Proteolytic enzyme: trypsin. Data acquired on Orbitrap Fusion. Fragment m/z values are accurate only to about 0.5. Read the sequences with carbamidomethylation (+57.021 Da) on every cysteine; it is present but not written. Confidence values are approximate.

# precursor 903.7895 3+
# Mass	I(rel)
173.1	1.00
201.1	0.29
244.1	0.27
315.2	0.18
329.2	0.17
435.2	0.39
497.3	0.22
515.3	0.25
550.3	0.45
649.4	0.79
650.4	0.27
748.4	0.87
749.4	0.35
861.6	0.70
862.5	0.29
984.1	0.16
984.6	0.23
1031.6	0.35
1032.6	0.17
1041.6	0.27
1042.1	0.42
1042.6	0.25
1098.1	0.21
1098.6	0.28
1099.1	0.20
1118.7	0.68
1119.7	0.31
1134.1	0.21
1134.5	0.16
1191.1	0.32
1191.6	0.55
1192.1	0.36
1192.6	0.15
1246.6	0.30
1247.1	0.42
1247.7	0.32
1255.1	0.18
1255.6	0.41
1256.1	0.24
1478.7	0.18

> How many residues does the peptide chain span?
25 amino acid residues.

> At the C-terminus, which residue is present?
Lysine, K.

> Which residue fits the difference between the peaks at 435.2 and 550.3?
The difference is 115.1, which corresponds to aspartate (D), residue mass 115.0.

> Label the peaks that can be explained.
* 173.1 = a2
* 201.1 = b2
* 329.2 = b3
* 435.2 = y4
* 497.3 = b5-H2O or y14+++
* 515.3 = b5
* 550.3 = y5
* 649.4 = y6
* 650.4 = y6 iso1
* 748.4 = y7
* 749.4 = y7 iso1
* 861.6 = y8
* 862.5 = y8 iso1
* 984.1 = y18++
* 1031.6 = y10
* 1032.6 = y10 iso1
* 1041.6 = y19++
* 1098.1 = y20++
* 1118.7 = y11
* 1119.7 = y11 iso1
* 1191.1 = y22++
* 1255.1 = y23++
* 1478.7 = b13

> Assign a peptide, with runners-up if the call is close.
SIQDALDYAEDKEISGLLVVDSNSK
Confidence: 0.99

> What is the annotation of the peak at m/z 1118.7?
The signal at m/z 1118.7 corresponds to y11, namely the last 11 residues (SGLLVVDSNSK), charge 1+.